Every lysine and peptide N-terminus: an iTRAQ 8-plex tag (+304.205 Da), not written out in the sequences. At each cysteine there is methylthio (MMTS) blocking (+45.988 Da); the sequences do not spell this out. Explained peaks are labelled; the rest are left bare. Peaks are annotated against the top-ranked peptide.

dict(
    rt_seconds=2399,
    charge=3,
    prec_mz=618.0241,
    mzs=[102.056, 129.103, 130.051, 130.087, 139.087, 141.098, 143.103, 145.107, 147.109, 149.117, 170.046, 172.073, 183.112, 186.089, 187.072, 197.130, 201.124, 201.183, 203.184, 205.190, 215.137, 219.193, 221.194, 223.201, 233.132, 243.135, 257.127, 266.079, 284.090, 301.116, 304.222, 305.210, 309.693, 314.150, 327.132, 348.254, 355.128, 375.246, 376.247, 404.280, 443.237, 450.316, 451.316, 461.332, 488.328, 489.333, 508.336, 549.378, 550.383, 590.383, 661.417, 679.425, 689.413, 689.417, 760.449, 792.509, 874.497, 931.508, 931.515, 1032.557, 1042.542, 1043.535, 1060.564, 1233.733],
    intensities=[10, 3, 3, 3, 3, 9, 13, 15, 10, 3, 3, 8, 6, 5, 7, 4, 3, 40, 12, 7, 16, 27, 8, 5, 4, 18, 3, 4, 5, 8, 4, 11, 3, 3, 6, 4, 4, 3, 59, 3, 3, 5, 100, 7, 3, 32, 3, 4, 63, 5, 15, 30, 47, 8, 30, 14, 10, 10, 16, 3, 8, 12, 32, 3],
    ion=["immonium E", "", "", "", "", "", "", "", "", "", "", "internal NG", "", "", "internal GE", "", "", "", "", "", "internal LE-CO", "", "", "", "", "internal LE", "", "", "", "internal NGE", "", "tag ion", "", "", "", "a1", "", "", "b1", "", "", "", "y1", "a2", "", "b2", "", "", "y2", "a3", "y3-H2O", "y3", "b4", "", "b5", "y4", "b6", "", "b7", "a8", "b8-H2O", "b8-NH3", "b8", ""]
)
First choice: ALEAANGELEVK [99%]
Modified residues: only the fixed ones
Precursor mass error: -3.1 ppm
Explained intensity: 69%
Cleavages seen: 10 of 11
Species: Homo sapiens
Order not fixed by the main ion series: E3-A4

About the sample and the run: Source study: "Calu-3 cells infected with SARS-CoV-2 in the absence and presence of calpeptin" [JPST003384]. Organism(s): Homo sapiens. Experimental condition: strain: Calu-3; material: cells. The enzyme used for digestion was trypsin. The measurements were made on TripleTOF 5600.